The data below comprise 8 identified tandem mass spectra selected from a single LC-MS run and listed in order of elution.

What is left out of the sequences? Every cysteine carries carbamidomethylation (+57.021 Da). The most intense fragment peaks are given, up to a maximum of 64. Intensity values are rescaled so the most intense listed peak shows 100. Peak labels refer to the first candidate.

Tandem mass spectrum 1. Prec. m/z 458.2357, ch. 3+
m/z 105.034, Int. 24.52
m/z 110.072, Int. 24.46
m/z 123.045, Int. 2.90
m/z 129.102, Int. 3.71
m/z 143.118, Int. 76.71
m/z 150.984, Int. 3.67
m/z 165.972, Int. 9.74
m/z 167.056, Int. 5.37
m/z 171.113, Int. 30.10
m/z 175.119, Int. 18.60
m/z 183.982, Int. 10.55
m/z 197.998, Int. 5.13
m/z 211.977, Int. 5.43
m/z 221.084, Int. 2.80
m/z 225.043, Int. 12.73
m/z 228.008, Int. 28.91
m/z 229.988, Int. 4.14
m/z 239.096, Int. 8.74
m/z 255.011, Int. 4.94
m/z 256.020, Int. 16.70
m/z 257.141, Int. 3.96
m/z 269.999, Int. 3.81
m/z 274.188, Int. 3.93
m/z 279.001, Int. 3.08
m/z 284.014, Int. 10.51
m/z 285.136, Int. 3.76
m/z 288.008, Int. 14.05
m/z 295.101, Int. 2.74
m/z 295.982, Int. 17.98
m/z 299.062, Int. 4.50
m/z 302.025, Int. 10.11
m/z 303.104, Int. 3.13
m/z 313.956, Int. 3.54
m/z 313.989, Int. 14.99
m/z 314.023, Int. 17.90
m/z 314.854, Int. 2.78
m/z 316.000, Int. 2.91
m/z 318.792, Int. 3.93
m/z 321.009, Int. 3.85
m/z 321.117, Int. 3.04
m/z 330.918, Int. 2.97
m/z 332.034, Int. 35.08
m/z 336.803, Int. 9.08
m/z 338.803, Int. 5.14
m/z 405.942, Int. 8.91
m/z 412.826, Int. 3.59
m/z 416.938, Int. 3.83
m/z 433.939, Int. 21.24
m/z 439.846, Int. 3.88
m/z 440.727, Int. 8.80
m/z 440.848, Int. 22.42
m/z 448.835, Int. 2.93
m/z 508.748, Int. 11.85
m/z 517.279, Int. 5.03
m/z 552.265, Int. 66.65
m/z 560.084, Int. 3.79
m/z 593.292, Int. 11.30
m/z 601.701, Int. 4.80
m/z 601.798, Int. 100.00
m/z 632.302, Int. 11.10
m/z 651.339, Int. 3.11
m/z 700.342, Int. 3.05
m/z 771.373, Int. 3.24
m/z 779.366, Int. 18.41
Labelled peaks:
y1+ +R	175.119
y9++	508.748
y10++ +S	552.265
y11++ +V	601.798
y12++ +V	651.339
b2+ +AV	171.113
y6-NH3+	700.342
y7-NH3+	771.373
a2+	143.118
Best match: AVVSNNAAERGER
Match probability: 0.99
Modified residues: none | Formula: C54H93N21O21 | Theoretical neutral mass: 1371.6855 Da | Protein: Uncharacterized protein (Tc00.1047053507711.280, Q4DZQ0) | Measured neutral mass: 1371.685 Da

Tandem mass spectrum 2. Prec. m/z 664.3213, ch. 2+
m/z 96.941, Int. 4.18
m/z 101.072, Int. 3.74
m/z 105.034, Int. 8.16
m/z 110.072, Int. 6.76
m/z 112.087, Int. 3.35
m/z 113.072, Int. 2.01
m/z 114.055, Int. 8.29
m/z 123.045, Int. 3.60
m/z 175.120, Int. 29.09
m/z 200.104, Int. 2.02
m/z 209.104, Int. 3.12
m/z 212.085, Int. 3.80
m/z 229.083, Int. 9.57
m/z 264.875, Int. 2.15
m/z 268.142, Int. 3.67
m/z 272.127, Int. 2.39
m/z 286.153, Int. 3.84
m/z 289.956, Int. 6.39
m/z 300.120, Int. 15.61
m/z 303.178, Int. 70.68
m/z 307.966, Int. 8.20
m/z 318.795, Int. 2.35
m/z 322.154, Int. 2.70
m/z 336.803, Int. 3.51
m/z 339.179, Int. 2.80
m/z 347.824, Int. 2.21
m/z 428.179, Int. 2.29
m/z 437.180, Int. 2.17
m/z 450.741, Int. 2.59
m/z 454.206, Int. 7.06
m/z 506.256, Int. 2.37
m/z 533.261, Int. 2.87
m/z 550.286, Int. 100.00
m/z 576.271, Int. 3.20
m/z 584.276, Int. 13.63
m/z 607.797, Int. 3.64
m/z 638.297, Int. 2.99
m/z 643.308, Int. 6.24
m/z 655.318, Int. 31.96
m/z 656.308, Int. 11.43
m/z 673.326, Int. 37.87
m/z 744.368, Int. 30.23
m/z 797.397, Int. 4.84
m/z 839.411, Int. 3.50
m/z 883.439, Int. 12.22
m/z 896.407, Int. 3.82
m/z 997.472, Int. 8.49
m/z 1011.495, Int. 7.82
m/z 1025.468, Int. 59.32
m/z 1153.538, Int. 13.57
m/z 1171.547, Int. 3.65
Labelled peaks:
y1+ +R	175.120
y2+ +Q	303.178
y5+ +SGE	576.271
y6+ +P	673.326
y7+ +A	744.368
y8++ +R	450.741
y10++ +AQ	550.286
y11++ +D	607.797
b1+ +[Acetyl]-A	114.055
b2+ +D	229.083
b3+ +A	300.120
b4+ +Q	428.179
b5+ +R	584.276
b6+ +A	655.318
b8+ +PS	839.411
b10+ +GE	1025.468
b11+ +Q	1153.538
y2-NH3+	286.153
y6-NH3+	656.308
y8-NH3+	883.439
y9-NH3+	1011.495
y9-NH3++	506.256
b6-NH3+	638.297
a3+	272.127
a10+	997.472
int(AQ)	200.104
imm. Q	101.072
imm. R-NH3	112.087
Best match: [Acetyl]-ADAQRAPSGEQR
Match probability: 0.99
Modified residues: acetylation on the N-terminus | Formula: C52H86N20O21 | Theoretical neutral mass: 1326.6276 Da | Protein: Small ribosomal subunit protein uS5 (Tc00.1047053503833.40, Q4DIZ9) | Measured neutral mass: 1326.628 Da

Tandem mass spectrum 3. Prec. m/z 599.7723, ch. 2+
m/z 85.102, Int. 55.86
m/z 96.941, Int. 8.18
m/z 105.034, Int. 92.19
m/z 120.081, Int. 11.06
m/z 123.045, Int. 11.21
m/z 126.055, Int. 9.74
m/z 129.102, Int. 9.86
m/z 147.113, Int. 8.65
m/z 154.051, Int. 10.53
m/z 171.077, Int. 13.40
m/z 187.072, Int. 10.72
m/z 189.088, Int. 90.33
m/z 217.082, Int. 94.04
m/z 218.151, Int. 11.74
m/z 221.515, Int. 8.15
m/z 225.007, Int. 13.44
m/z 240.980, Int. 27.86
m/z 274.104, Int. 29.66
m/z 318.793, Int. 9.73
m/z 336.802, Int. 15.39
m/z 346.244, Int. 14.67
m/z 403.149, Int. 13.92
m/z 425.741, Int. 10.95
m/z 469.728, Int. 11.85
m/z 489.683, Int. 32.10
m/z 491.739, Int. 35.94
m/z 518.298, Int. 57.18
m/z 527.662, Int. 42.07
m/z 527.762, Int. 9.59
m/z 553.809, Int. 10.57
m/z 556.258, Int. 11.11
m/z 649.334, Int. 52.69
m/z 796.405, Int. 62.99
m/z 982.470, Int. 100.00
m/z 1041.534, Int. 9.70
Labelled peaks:
y1+ +K	147.113
y2+ +A	218.151
y3+ +K	346.244
y5+ +GD	518.298
y6+ +M	649.334
y7+ +F	796.405
y9+ +GE	982.470
y9++	491.739
y10++ +E	556.258
b2+ +SE	217.082
b3+ +G	274.104
b4+ +E	403.149
y1-H2O+	129.102
a2+	189.088
int(EG)	187.072
imm. F	120.081
Best match: SEGEFMGDKAK
Match probability: 0.99
Modified residues: none | Formula: C50H79N13O19S | Theoretical neutral mass: 1197.5336 Da | Measured neutral mass: 1197.530 Da

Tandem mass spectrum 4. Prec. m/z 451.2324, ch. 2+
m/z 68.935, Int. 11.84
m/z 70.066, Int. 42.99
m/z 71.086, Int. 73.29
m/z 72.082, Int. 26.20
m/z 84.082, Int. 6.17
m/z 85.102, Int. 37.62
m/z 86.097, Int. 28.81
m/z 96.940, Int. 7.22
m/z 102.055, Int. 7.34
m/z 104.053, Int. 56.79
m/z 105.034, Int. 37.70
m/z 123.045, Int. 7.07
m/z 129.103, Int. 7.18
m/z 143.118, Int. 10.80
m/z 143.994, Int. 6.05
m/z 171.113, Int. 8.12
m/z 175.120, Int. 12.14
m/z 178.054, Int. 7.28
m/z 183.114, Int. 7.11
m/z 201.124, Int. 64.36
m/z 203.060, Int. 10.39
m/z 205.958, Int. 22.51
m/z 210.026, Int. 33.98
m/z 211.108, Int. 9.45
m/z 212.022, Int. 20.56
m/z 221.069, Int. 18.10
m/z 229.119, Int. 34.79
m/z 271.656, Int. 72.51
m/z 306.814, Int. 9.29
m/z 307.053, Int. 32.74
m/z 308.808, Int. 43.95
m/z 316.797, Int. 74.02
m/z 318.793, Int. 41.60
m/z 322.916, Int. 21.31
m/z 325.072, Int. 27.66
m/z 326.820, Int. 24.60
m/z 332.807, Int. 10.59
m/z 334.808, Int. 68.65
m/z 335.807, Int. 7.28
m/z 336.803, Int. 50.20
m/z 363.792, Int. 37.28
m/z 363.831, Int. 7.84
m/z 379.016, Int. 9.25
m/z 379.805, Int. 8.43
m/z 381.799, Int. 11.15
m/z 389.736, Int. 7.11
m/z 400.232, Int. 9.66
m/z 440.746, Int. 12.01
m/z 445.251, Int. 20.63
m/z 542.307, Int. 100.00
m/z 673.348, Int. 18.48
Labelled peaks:
y1+ +R	175.120
y4+ +GVN	445.251
y5+ +P	542.307
y5++	271.656
y6+ +M	673.348
b2+ +EV	229.119
b2-H2O+	211.108
a1+	102.055
a2+	201.124
imm. P	70.066
imm. V	72.082
imm. M	104.053
Best match: EVMPGVNR
Match probability: 0.98
Modified residues: none | Formula: C37H64N12O12S | Theoretical neutral mass: 900.4487 Da | Measured neutral mass: 900.450 Da

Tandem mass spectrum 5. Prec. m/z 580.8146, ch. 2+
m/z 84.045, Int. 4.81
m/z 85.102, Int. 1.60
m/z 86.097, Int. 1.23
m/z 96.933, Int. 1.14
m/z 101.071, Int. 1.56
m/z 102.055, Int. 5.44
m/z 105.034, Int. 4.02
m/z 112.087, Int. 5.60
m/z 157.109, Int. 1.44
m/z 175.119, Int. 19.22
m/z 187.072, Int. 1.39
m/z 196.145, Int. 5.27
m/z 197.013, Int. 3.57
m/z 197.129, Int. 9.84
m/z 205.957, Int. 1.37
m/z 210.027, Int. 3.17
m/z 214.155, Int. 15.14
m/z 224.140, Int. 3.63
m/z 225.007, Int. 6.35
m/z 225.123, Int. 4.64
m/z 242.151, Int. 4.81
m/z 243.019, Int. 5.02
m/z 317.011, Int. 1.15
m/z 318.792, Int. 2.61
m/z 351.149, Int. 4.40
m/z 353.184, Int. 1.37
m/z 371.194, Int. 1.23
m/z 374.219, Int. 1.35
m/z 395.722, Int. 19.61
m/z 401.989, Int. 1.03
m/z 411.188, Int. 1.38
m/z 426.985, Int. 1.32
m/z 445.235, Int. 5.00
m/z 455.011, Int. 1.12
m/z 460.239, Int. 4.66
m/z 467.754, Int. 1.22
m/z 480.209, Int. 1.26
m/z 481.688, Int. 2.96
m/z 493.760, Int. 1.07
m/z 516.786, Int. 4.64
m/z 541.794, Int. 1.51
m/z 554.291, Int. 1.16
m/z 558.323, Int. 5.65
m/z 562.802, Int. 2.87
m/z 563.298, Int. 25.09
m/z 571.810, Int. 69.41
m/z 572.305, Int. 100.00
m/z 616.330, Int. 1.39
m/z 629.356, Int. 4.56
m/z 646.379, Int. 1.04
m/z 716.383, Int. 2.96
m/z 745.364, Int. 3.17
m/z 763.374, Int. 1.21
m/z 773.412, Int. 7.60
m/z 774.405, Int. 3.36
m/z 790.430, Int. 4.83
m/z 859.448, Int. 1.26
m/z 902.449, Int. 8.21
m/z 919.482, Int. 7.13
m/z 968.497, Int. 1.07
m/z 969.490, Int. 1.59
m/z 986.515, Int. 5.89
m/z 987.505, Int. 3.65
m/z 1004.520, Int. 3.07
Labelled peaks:
y1+ +R	175.119
y5+	646.379
y7+ +GS	790.430
y7++	395.722
y8+ +E	919.482
y8++	460.239
y9++ +L	516.786
b2+ +QL	242.151
b3+ +E	371.194
b9+	986.515
b9++	493.760
y1-H2O+	157.109
y3-NH3+	445.235
y4-NH3+	558.323
y5-NH3+	629.356
y6-NH3+	716.383
y7-NH3+	773.412
y8-NH3+	902.449
b2-H2O+	224.140
b2-NH3+	225.123
b3-H2O+	353.184
b4-NH3+	411.188
b9-H2O+	968.497
b9-NH3+	969.490
a1+	101.071
a2+	214.155
p-H2O++	571.810
p-NH3++	572.305
int(EG)	187.072
imm. E-H2O	84.045
imm. L/I	86.097
imm. E	102.055
imm. R-NH3	112.087
Best match: QLEGSAIMRR
Match probability: 0.98
Modified residues: none | Formula: C47H85N17O15S | Theoretical neutral mass: 1159.6132 Da | Measured neutral mass: 1159.615 Da

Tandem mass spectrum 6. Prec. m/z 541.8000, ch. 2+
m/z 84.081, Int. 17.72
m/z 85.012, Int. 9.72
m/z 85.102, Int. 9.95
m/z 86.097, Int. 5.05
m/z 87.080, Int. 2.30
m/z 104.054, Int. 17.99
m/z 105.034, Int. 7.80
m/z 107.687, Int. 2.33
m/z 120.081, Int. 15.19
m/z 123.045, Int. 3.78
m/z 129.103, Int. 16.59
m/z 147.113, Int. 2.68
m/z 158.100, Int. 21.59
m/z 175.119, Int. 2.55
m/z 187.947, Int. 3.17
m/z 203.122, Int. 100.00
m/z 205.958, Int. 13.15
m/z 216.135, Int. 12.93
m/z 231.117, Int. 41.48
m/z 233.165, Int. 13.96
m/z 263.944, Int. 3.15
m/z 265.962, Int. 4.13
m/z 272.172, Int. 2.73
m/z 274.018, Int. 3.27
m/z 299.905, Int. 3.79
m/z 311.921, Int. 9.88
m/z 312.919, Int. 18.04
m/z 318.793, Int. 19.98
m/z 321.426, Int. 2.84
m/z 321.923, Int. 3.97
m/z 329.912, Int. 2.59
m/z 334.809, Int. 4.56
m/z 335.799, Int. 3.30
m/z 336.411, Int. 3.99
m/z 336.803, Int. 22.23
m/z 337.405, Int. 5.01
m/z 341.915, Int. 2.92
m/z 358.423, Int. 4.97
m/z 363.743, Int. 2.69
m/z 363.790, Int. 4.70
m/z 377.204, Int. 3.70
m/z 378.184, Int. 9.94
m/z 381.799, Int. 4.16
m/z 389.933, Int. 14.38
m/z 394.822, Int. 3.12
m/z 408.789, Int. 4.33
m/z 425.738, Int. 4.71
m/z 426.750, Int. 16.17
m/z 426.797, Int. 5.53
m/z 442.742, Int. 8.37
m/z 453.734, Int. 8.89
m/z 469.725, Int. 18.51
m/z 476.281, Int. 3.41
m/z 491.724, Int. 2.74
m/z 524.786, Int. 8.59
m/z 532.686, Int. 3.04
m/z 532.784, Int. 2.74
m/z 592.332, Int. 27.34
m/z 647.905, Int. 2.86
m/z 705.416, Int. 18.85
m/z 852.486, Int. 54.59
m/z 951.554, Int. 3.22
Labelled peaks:
y1+ +K	147.113
y3+ +TE	377.204
y5+ +SK	592.332
y6+ +I	705.416
y7+ +F	852.486
y7++	426.750
y8+ +V	951.554
y8++	476.281
b2+ +MV	231.117
b3+ +F	378.184
y1-H2O+	129.103
a2+	203.122
int(SK)	216.135
imm. K-NH3	84.081
imm. L/I	86.097
imm. M	104.054
imm. F	120.081
Best match: MVFISKTEK
Match probability: 0.99
Modified residues: none | Formula: C49H83N11O14S | Theoretical neutral mass: 1081.5842 Da | Measured neutral mass: 1081.585 Da

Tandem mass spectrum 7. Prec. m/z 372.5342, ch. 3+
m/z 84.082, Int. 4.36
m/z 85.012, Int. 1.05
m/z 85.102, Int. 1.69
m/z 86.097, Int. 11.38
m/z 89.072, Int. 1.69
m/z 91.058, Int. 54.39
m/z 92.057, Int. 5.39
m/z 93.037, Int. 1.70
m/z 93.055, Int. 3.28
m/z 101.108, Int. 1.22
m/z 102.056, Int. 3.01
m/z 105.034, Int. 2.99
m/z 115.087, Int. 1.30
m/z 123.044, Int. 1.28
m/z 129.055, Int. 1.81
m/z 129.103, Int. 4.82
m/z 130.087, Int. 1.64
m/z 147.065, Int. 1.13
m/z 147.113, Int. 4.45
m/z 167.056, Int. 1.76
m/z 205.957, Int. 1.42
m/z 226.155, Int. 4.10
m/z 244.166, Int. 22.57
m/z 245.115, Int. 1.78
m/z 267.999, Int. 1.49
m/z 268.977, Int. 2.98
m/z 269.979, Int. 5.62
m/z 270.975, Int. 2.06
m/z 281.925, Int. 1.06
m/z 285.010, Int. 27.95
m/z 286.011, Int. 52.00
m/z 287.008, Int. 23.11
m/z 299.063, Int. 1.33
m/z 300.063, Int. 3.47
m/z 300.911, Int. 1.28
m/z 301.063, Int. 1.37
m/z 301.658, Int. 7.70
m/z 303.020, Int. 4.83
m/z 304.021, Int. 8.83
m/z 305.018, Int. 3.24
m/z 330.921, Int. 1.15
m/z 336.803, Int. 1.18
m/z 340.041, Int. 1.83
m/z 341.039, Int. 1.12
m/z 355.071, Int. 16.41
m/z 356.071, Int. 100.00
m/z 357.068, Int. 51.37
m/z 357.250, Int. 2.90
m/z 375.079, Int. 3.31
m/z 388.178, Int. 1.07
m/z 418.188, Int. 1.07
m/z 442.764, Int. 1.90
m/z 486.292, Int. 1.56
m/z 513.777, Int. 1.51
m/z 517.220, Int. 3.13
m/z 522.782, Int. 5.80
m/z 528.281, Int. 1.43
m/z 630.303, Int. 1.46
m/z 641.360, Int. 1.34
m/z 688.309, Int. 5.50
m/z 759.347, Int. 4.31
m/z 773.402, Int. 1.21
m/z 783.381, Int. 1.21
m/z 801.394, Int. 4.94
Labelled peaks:
y1+ +K	147.113
y2+ +P	244.166
y3+ +I	357.250
y4+ +E	486.292
y7++ +REL	442.764
y8++ +C	522.782
b3+ +ACR	388.178
b4+ +E	517.220
b5+ +L	630.303
b6+ +E	759.347
y1-H2O+	129.103
y1-NH3+	130.087
y2-H2O+	226.155
y8-H2O++	513.777
imm. K-NH3	84.082
imm. L/I	86.097
imm. K	101.108
imm. E	102.056
Best match: ACRELEIPK
Match probability: 0.90
Modified residues: only the fixed ones | Formula: C47H82N14O15S | Theoretical neutral mass: 1114.5805 Da | Measured neutral mass: 1114.581 Da

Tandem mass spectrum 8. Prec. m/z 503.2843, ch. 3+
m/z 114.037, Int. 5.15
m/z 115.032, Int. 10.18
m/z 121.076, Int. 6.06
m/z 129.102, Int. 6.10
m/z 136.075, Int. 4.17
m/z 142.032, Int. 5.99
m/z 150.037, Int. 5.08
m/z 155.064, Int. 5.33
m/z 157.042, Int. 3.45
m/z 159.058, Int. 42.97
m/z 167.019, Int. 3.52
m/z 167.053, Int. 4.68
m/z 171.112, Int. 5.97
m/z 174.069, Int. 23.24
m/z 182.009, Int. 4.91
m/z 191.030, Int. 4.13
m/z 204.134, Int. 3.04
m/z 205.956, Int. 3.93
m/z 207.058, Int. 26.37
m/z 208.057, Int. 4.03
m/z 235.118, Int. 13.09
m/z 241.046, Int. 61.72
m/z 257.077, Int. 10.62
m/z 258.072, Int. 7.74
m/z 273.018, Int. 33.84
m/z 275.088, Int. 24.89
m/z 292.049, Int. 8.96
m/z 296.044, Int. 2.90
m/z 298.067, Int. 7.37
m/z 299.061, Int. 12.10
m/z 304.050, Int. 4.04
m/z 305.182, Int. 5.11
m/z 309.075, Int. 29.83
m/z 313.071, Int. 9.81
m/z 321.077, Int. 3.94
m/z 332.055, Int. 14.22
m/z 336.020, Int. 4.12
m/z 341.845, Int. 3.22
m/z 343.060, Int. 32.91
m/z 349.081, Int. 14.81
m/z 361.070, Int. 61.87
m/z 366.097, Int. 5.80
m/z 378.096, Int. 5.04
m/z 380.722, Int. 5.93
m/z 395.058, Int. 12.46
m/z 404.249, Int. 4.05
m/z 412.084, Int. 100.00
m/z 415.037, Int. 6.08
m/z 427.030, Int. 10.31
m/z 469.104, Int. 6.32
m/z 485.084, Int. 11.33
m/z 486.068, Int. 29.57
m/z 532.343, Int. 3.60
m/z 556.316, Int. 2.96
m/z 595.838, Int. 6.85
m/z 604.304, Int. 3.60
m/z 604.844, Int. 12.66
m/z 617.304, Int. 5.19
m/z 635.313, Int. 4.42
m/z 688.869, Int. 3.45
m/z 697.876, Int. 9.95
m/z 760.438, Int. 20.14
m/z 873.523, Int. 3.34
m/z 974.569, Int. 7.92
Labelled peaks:
y2+ +GK	204.134
y3+ +T	305.182
y4+ +V	404.249
y5+ +K	532.343
y7+ +PM	760.438
y7++	380.722
y8+ +I	873.523
y9+ +T	974.569
y10++ +H	556.316
y11++ +P	604.844
y13++ +GE	697.876
b2+ +IG	171.112
b6+	635.313
y1-H2O+	129.102
y11-H2O++	595.838
y13-H2O++	688.869
b6-H2O+	617.304
Best match: IGEPHTIPMKVTGK
Match probability: 0.90
Modified residues: none | Formula: C67H114N18O19S | Theoretical neutral mass: 1506.8228 Da | Measured neutral mass: 1506.831 Da

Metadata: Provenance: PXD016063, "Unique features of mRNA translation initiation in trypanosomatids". The study covers Leishmania tarentolae and Trypanosoma cruzi strain CL Brener. The study determines the cryo-EM structure of the 43S pre-initiation complex from Trypanosoma cruzi and compares features with mammals. Mass spectrometry identified the protein composition of purified initiation complexes, including a kinetoplastid-specific DDX60-like helicase. Digestion: trypsin. Spectrometer: Q Exactive.